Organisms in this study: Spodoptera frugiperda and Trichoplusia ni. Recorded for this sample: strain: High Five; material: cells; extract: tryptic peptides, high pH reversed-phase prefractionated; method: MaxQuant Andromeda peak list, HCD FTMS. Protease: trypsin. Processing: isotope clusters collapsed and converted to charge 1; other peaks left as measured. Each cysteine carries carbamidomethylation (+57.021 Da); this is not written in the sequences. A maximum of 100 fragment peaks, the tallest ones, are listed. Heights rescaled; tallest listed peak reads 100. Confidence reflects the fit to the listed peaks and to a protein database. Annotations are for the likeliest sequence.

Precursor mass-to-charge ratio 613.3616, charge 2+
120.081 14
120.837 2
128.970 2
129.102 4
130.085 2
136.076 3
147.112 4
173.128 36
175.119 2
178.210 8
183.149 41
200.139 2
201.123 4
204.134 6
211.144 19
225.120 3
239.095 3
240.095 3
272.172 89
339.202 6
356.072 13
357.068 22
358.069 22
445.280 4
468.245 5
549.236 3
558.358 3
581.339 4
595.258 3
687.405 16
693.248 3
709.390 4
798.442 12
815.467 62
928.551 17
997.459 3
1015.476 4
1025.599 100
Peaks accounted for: 147.112 [y1 +K]; 204.134 [y2 +G]; 445.280 [y4 +QL]; 558.358 [y5 +I]; 687.405 [y6 +E]; 815.467 [y7 +Q]; 928.551 [y8 +I]; 1025.599 [y9 +P]; 201.123 [b2 +SI]; 129.102 [y1-H2O]; 130.085 [y1-NH3]; 798.442 [y7-NH3]; 173.128 [a2]; 183.149 [int(IP-CO)]; 211.144 [int(IP)]; 339.202 [int(PIQ)]; 468.245 [int(PIQE)]; 709.390 [int(PIQEIQ)]
Suggested sequence: SIPIQEIQLGK
Match confidence: 99%
Formula: C55H96N14O17 | Theoretical neutral mass: 1224.7078 Da | Intensity explained: 62% | Backbone bonds with an ion: 8 of 10 | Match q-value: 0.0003 | Protein: RNA polymerase II-associated protein 3 (LOC113502366, A0A7E5WHS3) | Residues: 305-315 | Species: Trichoplusia ni | Precursor neutral mass: 1224.709 Da